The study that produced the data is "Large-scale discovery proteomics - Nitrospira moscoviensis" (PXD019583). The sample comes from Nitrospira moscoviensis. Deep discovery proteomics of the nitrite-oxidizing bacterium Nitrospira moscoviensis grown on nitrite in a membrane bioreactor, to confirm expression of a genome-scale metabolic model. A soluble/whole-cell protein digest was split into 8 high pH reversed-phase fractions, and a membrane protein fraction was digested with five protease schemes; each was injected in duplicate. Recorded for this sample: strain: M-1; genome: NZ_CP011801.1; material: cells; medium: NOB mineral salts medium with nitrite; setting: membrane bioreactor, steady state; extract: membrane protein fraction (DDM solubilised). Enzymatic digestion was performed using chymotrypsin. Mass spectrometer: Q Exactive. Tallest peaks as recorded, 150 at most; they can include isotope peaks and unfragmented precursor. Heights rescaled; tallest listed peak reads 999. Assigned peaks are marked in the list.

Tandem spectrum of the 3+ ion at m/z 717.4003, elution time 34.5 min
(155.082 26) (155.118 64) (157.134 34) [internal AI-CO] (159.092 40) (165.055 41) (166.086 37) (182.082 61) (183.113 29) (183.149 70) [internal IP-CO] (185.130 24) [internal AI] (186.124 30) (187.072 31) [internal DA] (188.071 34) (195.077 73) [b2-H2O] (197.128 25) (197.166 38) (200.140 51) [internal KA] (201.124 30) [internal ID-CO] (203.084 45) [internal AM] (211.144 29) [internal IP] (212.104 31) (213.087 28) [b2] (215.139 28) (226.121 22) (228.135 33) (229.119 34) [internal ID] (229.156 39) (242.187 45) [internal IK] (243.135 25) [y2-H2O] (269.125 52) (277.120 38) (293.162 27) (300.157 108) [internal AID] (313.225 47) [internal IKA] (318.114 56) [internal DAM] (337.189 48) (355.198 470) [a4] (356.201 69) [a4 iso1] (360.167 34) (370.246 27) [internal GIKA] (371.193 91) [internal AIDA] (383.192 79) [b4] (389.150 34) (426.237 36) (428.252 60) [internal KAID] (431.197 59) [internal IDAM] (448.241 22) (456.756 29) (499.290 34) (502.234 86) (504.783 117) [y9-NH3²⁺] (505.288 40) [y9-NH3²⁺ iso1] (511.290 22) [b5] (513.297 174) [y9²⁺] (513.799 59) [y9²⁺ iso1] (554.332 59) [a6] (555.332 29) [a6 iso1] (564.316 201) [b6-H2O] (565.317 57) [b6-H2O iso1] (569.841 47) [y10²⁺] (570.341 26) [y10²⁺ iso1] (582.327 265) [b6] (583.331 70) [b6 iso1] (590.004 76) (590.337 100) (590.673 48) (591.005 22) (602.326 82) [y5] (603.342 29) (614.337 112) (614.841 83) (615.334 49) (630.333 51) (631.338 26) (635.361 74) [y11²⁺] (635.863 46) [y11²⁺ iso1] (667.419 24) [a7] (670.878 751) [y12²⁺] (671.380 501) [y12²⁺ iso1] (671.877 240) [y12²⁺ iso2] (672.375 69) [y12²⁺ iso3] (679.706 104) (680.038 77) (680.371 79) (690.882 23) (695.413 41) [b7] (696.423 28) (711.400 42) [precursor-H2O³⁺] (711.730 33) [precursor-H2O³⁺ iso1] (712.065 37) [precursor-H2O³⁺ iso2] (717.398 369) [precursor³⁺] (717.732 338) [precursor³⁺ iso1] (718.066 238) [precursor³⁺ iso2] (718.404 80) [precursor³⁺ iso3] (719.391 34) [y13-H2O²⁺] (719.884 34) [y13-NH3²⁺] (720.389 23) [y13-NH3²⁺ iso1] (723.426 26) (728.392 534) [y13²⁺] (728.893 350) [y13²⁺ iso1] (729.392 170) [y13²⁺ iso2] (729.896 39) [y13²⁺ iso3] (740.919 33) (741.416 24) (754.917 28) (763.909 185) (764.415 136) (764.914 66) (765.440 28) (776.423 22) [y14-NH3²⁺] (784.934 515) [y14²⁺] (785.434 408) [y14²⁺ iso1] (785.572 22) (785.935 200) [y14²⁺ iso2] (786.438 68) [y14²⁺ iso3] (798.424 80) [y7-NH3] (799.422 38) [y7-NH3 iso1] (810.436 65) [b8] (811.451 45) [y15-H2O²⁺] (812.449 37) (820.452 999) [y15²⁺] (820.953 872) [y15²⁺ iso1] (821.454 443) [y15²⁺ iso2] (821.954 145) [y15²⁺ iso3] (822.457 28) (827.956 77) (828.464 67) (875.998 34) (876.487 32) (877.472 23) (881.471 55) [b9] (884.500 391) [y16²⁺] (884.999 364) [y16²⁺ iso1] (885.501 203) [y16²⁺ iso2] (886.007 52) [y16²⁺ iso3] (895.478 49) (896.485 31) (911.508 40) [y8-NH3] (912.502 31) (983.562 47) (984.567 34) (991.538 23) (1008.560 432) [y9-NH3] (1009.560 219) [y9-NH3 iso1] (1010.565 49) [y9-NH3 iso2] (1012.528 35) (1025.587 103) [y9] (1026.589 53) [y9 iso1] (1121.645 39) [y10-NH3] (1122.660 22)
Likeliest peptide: [Gln->pyro-Glu]-QTGIKAIDAMIPIGRGQREL
Certainty: near certain, 99%
Mods: cyclisation to pyroglutamate on the N-terminus
Formula: C93H160N28O28S
Monoisotopic mass: 2149.1678 Da
Precursor mass error: +5.3 ppm
Matched intensity: 81%
Backbone bonds with an ion: 10 of 19
Source protein: ATP synthase subunit alpha (atpA, A0A0K2G725)
Taxon: Nitrospira moscoviensis
Precursor neutral mass: 2149.179 Da
Order not fixed by the main ion series: Q1-T2, G3-I4, P12-R15, G16-L20